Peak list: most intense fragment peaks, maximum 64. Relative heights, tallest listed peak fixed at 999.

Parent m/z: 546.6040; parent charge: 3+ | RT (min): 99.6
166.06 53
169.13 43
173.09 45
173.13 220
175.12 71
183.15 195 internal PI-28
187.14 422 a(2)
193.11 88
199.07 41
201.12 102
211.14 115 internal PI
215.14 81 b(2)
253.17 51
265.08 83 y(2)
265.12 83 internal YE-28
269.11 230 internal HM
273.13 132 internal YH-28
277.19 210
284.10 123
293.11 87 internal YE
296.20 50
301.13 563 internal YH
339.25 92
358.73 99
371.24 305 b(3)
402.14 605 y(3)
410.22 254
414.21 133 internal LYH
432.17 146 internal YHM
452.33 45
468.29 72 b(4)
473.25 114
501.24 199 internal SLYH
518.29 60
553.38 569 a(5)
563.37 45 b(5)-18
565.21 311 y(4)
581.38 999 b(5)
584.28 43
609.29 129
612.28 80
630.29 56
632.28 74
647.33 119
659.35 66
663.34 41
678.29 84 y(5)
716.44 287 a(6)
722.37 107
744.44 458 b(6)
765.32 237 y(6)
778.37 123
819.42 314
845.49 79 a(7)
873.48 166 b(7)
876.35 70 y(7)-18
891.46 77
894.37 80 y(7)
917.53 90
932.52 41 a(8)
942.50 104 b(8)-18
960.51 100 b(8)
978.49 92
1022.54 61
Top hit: TLRPIYESLYHMD [0.99]
Modifications: none
Precursor error: -1.1 ppm
Explained intensity: 69%
Protein match: Ribose-phosphate pyrophosphokinase (prs, Q5LNP4)
Position in protein: 327-339
Stretches of unproven order: T1-L2, M12-D13
Probably co-isolated: LSLMELTER/2 at m/z 546.29, with 175.12 (y(1)); 201.12 (b(2)); 518.29 (y(4)); 647.33 (y(5)); 778.37 (y(6)); 891.46 (y(7)); 978.49 (y(8))

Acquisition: The study's record names Alteromonas macleodii and Ruegeria pomeroyi DSS-3. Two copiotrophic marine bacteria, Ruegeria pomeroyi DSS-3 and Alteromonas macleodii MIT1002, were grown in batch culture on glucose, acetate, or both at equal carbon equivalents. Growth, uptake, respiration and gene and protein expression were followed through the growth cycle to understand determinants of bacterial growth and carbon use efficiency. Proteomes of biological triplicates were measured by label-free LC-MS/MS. Digestion enzyme: trypsin. The data come from Orbitrap Fusion.